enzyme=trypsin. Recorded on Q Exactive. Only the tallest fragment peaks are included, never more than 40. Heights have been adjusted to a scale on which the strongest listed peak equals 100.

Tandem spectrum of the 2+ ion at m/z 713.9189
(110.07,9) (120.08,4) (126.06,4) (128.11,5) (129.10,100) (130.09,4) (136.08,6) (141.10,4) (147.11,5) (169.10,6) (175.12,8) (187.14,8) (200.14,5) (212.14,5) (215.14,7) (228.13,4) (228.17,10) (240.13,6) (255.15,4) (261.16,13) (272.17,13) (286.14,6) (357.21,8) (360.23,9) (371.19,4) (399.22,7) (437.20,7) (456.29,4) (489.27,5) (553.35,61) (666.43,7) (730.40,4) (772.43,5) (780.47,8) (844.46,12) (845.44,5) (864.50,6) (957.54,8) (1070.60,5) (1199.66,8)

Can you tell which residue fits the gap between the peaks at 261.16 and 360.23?
gap=99.07; residue=valine (V); residue mass=99.07

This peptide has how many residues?
13 residues in total.

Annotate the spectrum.
m/z 129.10: y1-H2O
m/z 261.16: y3
m/z 844.46: y8
m/z 228.17: b2
m/z 360.23: y4
m/z 1199.66: y11
m/z 957.54: y9
m/z 357.21: b3
m/z 286.14: EVG internal
m/z 489.27: y5
m/z 147.11: y1
m/z 130.09: y1-NH3
m/z 730.40: y7
m/z 371.19: LQE internal

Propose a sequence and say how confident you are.
- VKELINLQEVGGK (0.99)